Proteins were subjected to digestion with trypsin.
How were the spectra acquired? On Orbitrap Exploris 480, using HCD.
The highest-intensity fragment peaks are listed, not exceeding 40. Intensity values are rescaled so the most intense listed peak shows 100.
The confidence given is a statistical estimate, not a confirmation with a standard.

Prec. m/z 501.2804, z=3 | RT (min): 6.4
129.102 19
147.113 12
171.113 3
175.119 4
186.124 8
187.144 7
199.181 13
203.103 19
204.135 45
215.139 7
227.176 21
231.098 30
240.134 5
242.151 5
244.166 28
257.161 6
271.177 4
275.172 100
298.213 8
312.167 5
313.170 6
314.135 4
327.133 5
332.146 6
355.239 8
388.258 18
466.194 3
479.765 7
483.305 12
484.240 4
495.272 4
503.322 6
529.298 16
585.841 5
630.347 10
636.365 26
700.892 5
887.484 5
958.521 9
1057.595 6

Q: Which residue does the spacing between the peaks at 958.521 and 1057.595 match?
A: Observed difference: 99.074. Matching residue: valine (V). Residue mass: 99.068.

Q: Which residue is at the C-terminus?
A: K (lysine).

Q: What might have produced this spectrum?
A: TETLVAEKPEKEK
Assignment confidence: 90%

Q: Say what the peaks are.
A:
231.098  b(2)
636.365  y(11) 2+
203.103  a(2)
129.102  y(1)-H2O
529.298  y(9) 2+
147.113  y(1)
630.347  y(5)
958.521  y(8)
479.765  y(8) 2+
332.146  b(3)
1057.595  y(9)
585.841  y(10) 2+
887.484  y(7)
700.892  y(12) 2+
495.272  precursor-H2O 3+
314.135  b(3)-H2O
484.240  int EKPE

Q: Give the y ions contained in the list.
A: y1, y5, y7, y8, y9, y10, y11 and y12.

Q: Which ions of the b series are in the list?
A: b2 and b3.

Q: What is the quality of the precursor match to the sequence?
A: A theoretical m/z of 501.2751 puts the error at +10.5 ppm.

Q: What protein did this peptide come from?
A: Chaperonin GroEL (groEL, A0A1M4XDI5, Desulfofundulus australicus), residues 516 to 528; number of other genes with the same peptide: 2.